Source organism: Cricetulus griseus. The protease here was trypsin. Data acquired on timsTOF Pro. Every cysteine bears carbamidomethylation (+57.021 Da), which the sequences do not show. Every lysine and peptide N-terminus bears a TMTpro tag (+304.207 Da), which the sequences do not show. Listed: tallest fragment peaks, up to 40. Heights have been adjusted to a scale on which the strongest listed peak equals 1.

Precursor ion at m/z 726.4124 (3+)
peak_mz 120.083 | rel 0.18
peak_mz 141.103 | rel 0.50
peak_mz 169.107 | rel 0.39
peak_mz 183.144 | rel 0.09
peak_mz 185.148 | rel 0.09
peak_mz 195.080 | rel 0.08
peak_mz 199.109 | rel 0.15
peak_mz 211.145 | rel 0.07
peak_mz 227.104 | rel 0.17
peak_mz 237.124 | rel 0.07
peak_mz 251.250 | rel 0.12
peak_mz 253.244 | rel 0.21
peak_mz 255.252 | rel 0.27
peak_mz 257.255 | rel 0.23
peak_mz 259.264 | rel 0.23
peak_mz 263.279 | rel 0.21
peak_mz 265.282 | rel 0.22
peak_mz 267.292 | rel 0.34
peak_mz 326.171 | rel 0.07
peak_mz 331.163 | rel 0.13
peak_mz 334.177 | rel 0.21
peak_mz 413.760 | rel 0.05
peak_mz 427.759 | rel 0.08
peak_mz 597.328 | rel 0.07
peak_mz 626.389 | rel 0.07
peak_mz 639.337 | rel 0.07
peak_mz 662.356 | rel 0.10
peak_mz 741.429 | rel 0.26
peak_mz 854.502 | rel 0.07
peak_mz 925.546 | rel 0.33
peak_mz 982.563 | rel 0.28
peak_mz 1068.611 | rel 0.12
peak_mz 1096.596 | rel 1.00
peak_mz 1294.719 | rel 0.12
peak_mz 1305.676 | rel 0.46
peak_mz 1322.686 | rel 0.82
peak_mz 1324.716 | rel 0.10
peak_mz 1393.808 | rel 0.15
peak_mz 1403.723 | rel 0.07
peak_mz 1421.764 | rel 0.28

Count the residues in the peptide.
Length: 18 residues.

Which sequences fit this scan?
* HIADLAGNPEVILPVPAF (confidence 99%)

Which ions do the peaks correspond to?
120.08 immonium F, 199.11 internal PE-CO, 211.15 internal LP, 227.10 internal PE, 237.12 y2, 326.17 internal PEV, 334.18 y3, 427.76 b5^2+, 597.33 b9^2+, 626.39 b3, 741.43 b4, 854.50 b5, 925.55 b6, 982.56 b7, 1068.61 a8, 1096.60 b8, 1305.68 b10-NH3, 1322.69 b10, 1421.76 b11